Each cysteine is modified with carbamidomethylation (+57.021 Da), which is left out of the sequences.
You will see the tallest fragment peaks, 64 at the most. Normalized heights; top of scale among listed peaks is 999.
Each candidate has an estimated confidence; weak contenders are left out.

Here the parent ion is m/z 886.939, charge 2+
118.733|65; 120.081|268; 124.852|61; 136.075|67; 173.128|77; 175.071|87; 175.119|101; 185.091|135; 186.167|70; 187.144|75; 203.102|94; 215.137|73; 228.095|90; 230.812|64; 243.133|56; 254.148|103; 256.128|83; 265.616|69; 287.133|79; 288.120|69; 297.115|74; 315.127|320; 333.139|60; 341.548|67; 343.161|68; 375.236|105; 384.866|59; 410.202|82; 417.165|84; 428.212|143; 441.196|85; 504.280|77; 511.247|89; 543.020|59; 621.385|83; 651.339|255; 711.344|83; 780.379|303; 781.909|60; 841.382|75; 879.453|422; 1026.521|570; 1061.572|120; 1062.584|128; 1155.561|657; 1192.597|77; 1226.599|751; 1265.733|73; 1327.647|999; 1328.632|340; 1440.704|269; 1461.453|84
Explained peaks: [(175.119, "y1 +R"), (375.236, "y3 +VT"), (504.280, "y4 +E"), (651.339, "y5 +F"), (780.379, "y6 +E"), (879.453, "y7 +V"), (1026.521, "y8 +F"), (1155.561, "y9 +E"), (1226.599, "y10 +A"), (1327.647, "y11 +T"), (175.071, "b2 +SS"), (333.139, "b4 +GT"), (315.127, "b4-H2O"), (428.212, "b5-H2O"), (187.144, "TL-CO internal"), (215.137, "TL internal"), (120.081, "imm(F)")]
Likeliest peptide: SSGTLTAEFVEFEVTR
Estimated confidence: almost certain, 99%
PTMs: none
Chemical formula: C78H121N19O28
Calculated monoisotopic mass: 1771.8628 Da
Residues whose order the peaks leave open: G3-T4, V14-T15

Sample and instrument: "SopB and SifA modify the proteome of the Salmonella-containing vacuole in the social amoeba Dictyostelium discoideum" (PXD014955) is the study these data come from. The study covers Dictyostelium discoideum and Salmonella enterica subsp. enterica serovar Typhimurium str. 14028S. Experimental condition: fraction: gel slice 2. Enzyme used for proteolysis: trypsin. The instrument was Q Exactive, and the fragmentation method was HCD.